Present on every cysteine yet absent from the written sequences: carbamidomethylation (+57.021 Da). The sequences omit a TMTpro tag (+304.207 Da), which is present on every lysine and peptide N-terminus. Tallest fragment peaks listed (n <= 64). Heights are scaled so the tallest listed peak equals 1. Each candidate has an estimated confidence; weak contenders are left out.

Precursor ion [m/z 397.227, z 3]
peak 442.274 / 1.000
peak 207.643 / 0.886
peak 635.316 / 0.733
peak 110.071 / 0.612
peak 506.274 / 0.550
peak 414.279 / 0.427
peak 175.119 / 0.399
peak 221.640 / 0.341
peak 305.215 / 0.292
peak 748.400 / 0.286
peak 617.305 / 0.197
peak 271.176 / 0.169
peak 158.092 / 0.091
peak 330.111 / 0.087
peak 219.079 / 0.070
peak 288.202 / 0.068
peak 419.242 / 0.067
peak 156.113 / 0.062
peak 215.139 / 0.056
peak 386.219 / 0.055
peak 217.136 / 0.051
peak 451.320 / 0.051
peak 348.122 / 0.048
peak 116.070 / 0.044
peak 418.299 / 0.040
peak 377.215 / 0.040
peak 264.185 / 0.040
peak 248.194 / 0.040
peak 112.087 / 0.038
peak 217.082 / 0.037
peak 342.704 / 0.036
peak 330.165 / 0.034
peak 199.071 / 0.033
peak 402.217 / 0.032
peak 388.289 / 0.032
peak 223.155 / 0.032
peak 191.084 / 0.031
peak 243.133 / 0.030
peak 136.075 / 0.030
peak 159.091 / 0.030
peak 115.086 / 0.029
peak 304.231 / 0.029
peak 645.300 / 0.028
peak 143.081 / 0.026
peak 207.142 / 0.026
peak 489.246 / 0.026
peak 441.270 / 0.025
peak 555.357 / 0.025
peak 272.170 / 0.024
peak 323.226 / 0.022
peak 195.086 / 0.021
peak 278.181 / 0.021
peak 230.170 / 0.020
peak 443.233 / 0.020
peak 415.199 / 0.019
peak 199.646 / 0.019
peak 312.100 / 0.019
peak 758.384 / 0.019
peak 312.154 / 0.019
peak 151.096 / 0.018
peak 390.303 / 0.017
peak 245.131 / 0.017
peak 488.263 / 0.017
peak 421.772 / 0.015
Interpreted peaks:
175.119	y(1)
288.202	y(2)
419.242	y(3)
506.274	y(4)
635.316	y(5)
748.400	y(6)
442.274	b(1)
221.640	b(1)^2
555.357	b(2)
278.181	b(2)^2
342.704	b(3)^2
386.219	b(4)^2
158.092	y(1)-17
271.176	y(2)-17
402.217	y(3)-17
488.263	y(4)-18
489.246	y(4)-17
617.305	y(5)-18
377.215	b(4)-18^2
414.279	a(1)
191.084	internal-SM-28
199.071	internal-ES-18
215.139	internal-IE-28
217.082	internal-ES
217.136	internal-MI-28
219.079	internal-SM
243.133	internal-IE
245.131	internal-MI
312.154	internal-IES-18
330.111	internal-ESM-18
330.165	internal-IES
348.122	internal-ESM
110.071	imm(H)
112.087	imm(R-17)
305.215	cleaved tag
Top candidate: HIESMIR
Probability: 80%
Competing matches: HLESMLR [15%]
The sequence fits with Ile and with Leu.

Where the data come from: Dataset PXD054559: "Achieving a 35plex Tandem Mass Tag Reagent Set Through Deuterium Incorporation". The analysed material came from Homo sapiens. Sample conditions: material: cells. Digestion enzyme: trypsin. Fragmentation | HCD.